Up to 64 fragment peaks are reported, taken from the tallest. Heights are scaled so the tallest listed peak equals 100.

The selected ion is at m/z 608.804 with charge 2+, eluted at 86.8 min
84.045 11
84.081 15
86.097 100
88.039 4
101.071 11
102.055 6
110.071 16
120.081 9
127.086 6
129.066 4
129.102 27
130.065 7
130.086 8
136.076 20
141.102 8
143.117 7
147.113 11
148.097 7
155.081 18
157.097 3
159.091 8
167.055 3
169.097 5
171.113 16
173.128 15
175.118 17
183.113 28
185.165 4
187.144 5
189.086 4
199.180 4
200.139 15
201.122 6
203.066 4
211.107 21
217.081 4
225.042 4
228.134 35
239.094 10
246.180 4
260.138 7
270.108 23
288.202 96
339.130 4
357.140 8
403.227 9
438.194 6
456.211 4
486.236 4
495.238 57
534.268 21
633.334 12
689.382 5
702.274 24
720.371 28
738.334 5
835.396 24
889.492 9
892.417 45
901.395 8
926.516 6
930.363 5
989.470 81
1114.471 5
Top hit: LNPGDSVMDIR
Certainty: 0.99
Modified residues: none; Molecular formula: C50H85N15O18S; Theoretical neutral mass: 1215.5918 Da; Intensity explained: 63%; Cleavages seen: 9 of 10; Specificity: one end was not made by the enzyme
Assigned peaks: 86.097 [imm L/I], 88.039 [imm D], 127.086 [int PG-CO], 155.081 [int PG], 175.118 [y1+], 200.139 [a2+], 203.066 [int DS], 211.107 [b2-NH3+], 228.134 [b2+], 270.108 [int PGD], 288.202 [y2+], 357.140 [int PGDS], 403.227 [y3+], 438.194 [y8-NH3++], 456.211 [int PGDSV], 486.236 [y9-H2O++], 495.238 [y9++], 534.268 [y4+], 633.334 [y5+], 720.371 [y6+], 835.396 [y7+], 892.417 [y8+], 989.470 [y9+]

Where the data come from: Source species: Arabidopsis thaliana. Sample conditions: material: seedlings; time: 8 days growth, 6 h biotin labelling; medium: liquid medium; extract: streptavidin-purified biotinylated proteins, on-bead trypsin digest. Protease: trypsin. The mass spectrometer was Q Exactive Plus.